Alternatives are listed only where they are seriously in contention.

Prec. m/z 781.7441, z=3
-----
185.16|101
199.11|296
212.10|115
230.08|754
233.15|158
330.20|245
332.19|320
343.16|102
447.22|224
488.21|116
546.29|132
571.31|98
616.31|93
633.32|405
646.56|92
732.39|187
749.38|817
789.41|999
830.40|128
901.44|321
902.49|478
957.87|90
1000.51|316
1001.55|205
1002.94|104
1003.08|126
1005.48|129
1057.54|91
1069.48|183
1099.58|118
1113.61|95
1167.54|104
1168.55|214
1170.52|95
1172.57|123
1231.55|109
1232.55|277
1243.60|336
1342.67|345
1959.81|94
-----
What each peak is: 332.19 -> y3, 447.22 -> y4, 546.29 -> y5, 633.32 -> y6, 732.39 -> y7, 789.41 -> y8, 902.49 -> y9, 230.08 -> b2, 343.16 -> b3, 1057.54 -> b9, 1172.57 -> b10, 1243.60 -> b11, 1342.67 -> b12, 212.10 -> PN internal, 488.21 -> PNFE internal, 616.31 -> PNFEK internal
Peptide call: DNLPNFEKVDAVVLGVSVDGQK
Posterior probability: 99%
Formula: C103H167N27O35
Theoretical neutral mass: 2342.2118 Da
Error: -0.6 ppm
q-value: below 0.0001
Protein's organism: Chlorobaculum tepidum
Neutral mass: 2342.210 Da
Order not fixed by the main ion series: D1-N2, P4-V9, G20-K22

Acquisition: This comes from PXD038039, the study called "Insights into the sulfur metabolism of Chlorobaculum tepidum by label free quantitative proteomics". This one is from Chlorobaculum tepidum TLS. Experimental condition: material: whole cell lysate; time: 40 hours post incubation. Digestion was done with trypsin. Fragmentation mode: HCD.